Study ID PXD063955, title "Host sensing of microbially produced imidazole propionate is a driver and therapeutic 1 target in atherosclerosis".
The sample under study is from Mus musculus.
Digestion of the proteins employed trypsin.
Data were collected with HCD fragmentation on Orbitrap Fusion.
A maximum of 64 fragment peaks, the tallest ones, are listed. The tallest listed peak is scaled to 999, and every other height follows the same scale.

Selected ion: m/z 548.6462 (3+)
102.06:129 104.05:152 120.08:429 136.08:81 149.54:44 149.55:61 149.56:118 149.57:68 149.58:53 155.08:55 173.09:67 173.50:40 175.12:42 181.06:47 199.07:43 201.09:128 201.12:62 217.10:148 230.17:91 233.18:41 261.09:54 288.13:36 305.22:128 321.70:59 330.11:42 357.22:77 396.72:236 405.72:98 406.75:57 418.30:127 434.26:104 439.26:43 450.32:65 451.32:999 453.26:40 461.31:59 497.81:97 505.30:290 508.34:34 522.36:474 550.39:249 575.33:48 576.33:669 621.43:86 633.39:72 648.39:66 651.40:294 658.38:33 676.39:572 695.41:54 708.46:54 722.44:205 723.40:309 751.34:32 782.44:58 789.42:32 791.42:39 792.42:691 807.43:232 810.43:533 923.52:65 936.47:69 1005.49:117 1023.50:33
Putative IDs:
  [TMTpro]-LQ[Deamidated]EMESAVK[TMTpro]	98%
Mass error: +4.3 ppm | Explained intensity: 32% | Backbone bonds with an ion: 7 of 8 | Species: Mus musculus | Neutral mass: 1642.917 Da
Peak assignments: 451.32 y1+, 550.39 y2+, 621.43 y3+, 708.46 y4+, 418.30 b1+, 676.39 b3+, 807.43 b4+, 936.47 b5+, 1023.50 b6+, 658.38 b3-H2O+, 789.42 b4-H2O+, 1005.49 b6-H2O+, 648.39 a3+, 102.06 Imm-E, 104.05 Imm-M, 305.22 cleaved tag